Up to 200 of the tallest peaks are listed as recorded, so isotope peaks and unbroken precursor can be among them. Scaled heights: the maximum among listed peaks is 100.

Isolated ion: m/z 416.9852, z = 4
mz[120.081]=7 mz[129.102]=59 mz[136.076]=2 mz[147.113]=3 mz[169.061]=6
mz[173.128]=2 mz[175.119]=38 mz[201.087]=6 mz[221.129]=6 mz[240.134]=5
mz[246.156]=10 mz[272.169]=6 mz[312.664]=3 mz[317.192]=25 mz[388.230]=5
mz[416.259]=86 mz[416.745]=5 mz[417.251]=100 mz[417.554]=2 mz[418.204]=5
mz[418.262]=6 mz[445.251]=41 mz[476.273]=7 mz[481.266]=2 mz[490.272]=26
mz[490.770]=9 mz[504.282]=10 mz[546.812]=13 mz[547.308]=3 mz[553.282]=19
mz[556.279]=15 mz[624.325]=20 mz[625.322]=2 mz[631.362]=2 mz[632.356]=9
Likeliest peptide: HKEKQQSLLQGAAAR - 99%
Molecular formula: C70H121N25O22; Monoisotopic mass: 1663.9118 Da; Error: -0.1 ppm; Matched intensity: 33%; Bonds covered: 7 of 14; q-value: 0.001; Source protein: Ribosome hibernation promoting factor (hpf, P0A147); Protein's organism: Pseudomonas putida; Neutral mass: 1663.912 Da
Marked peaks: y1 = 175.119 | y2 = 246.156 | y3 = 317.192 | y4 = 388.230 | y5 = 445.251 | b8-H2O 2+ = 481.266 | b8 2+ = 490.272 | b8 2+ iso1 = 490.770 | b9 2+ = 546.812 | b9 2+ iso1 = 547.308 | y6-NH3 = 556.279

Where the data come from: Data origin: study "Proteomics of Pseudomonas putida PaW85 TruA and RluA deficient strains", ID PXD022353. Derived from Pseudomonas putida KT2440. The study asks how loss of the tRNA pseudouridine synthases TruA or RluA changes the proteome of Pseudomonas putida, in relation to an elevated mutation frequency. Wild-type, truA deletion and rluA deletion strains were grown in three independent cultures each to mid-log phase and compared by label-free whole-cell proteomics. Experimental condition: strain: PaW85 (KT2440 isogenic); material: whole cells; genotype: truA deletion; medium: M9 glucose + casamino acids; time: mid-log phase. Digestion enzyme: trypsin. The mass spectrometer was LTQ Orbitrap XL.